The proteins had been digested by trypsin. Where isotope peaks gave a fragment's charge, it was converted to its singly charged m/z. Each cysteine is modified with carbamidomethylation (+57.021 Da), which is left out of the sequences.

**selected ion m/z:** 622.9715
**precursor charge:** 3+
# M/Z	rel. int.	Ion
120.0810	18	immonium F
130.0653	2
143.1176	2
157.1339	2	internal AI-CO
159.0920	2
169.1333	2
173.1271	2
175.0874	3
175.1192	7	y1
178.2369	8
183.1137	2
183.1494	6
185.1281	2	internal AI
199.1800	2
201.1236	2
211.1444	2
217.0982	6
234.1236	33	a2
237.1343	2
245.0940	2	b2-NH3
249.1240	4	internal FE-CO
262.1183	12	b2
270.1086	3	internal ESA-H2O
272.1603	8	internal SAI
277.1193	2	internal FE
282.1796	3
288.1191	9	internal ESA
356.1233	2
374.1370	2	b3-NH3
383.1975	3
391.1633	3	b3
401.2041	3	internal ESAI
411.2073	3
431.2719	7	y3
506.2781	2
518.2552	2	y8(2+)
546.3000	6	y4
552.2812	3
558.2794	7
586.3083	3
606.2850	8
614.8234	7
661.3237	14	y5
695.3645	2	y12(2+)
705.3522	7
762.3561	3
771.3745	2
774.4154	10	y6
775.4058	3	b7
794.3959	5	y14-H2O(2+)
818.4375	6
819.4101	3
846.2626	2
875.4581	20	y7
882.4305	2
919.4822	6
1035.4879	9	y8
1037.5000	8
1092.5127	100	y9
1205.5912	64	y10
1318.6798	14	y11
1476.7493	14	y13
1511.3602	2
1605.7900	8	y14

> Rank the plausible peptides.
NFESAILGCTLDDQKR
Probability: 99%
Other possibilities: n/a

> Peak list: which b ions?
b2, b3 and b7.